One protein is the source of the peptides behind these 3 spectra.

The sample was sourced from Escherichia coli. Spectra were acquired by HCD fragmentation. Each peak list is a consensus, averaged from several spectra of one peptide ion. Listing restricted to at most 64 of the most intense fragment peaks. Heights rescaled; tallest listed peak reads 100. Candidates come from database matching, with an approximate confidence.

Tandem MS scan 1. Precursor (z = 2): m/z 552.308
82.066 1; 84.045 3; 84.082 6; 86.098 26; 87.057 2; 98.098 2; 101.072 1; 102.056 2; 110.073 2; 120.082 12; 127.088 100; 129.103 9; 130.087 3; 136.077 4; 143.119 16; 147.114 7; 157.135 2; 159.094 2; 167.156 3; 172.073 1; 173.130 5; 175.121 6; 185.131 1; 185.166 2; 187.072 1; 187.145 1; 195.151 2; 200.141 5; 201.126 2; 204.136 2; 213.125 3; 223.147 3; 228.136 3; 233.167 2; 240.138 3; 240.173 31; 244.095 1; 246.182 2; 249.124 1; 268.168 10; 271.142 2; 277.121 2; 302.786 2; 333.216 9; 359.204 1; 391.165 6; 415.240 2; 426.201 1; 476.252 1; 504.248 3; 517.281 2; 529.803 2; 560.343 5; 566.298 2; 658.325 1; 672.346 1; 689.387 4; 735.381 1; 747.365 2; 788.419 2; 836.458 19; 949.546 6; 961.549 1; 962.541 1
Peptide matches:
* [Carbamidomethyl]-PLFENISVK | 99%
Peak assignments: 84.045 [imm E-H2O]; 84.082 [imm K-NH3]; 86.098 [imm L/I]; 87.057 [imm N]; 102.056 [imm E]; 120.082 [imm F]; 127.088 [a1]; 129.103 [y1-H2O]; 130.087 [y1-NH3]; 147.114 [y1]; 173.130 [internal-IS-CO]; 200.141 [internal-NI-CO]; 201.126 [internal-IS]; 228.136 [internal-NI]; 240.173 [a2]; 244.095 [internal-EN]; 246.182 [y2]; 249.124 [internal-FE-CO]; 268.168 [b2]; 277.121 [internal-FE]; 333.216 [y3]; 391.165 [internal-FEN]; 415.240 [b3]; 504.248 [internal-LFEN]; 560.343 [y5]; 658.325 [b5]; 689.387 [y6]; 836.458 [y7]; 949.546 [y8]

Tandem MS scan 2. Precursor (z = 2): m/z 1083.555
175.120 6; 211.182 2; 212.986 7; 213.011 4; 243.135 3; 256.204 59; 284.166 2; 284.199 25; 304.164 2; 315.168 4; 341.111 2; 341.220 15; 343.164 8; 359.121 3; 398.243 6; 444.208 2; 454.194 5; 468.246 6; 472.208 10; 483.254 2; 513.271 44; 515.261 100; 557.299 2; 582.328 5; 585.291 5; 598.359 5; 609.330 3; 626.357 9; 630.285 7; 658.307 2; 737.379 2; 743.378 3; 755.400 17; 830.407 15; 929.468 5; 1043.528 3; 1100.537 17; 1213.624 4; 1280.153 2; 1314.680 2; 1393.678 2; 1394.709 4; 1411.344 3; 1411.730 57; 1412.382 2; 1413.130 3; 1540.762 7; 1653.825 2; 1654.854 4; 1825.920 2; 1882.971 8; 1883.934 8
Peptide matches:
* [Carbamidomethyl]-ILGGDLEPTLGNVSLDPNER | 99%
Peak assignments: 175.120 [y1]; 243.135 [internal-LE]; 256.204 [a2]; 284.199 [b2]; 304.164 [y2]; 341.220 [b3]; 343.164 [internal-LGGD]; 398.243 [b4]; 483.254 [internal-PTLGN]; 513.271 [b5]; 515.261 [y4]; 582.328 [internal-PTLGNV]; 598.359 [a6]; 626.357 [b6]; 630.285 [y5]; 737.379 [b7-H2O]; 743.378 [y6]; 755.400 [b7]; 830.407 [y7]; 929.468 [y8]; 1043.528 [y9]; 1100.537 [y10]; 1213.624 [y11]; 1314.680 [y12]; 1394.709 [y13-NH3]; 1411.730 [y13]; 1540.762 [y14]; 1825.920 [y17]

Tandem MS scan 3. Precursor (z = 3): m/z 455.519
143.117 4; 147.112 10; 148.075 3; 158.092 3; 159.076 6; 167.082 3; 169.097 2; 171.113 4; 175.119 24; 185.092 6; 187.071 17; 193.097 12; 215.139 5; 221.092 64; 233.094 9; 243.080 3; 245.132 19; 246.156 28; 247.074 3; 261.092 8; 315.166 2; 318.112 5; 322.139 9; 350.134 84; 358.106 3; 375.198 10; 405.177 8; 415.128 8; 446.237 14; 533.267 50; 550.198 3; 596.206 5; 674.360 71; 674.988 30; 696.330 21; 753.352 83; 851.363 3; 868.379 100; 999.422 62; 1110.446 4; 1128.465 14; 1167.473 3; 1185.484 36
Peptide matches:
* YGEM[Oxidation]DGYSAEAR | 99%
Peak assignments: 158.092 [y1-NH3]; 159.076 [internal-SA]; 175.119 [y1]; 187.071 [internal-GE]; 193.097 [a2]; 221.092 [b2]; 246.156 [y2]; 322.139 [a3]; 350.134 [b3]; 375.198 [y3]; 446.237 [y4]; 533.267 [y5]; 696.330 [y6]; 753.352 [y7]; 868.379 [y8]

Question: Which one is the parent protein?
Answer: Probable ATP-binding protein YbiT (ybiT, P0A9U3).

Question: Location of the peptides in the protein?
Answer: PLFENISVK (15-23), ILGGDLEPTLGNVSLDPNER (46-65), YGEMDGYSAEAR (123-134).

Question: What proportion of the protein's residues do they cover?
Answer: 41 of 530 residues covered (8%).